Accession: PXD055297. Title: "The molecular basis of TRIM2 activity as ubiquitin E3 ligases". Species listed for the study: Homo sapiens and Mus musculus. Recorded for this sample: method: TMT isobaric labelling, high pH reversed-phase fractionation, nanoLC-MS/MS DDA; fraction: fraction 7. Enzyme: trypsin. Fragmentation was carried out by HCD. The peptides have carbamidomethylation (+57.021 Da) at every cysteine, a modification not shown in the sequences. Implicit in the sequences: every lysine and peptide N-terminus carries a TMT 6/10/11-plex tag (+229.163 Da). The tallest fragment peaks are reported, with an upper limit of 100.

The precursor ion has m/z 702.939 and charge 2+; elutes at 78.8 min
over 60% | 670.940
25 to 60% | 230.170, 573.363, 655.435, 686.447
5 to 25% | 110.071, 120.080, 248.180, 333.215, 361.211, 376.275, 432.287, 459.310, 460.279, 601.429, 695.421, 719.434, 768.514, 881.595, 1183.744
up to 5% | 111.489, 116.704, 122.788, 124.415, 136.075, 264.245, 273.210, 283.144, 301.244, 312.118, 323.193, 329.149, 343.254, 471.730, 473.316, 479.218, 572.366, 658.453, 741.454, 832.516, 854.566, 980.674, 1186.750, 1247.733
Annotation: 376.275 (y1 +K); 719.434 (y4 +PVM[Oxidation]); 832.516 (y5 +L); 361.211 (b1 +M); 460.279 (b2 +V); 573.363 (b3 +L); 686.447 (b4 +L); 459.310 (y2-CH4SO); 655.435 (y4-CH4SO); 768.514 (y5-CH4SO); 980.674 (y7-CH4SO); 333.215 (a1); 432.287 (a2); 658.453 (a4); 670.940 (precursor-CH4SO 2+); 230.170 (whole tag)
Peptide call: MVLLPVM[Oxidation]K [98%]
Chemical formula: C59[13C]8H119N11[15N]2O14S2
Explained intensity: 76%
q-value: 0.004
Measured neutral mass: 1403.863 Da
Residues the ladder does not order: P5-M7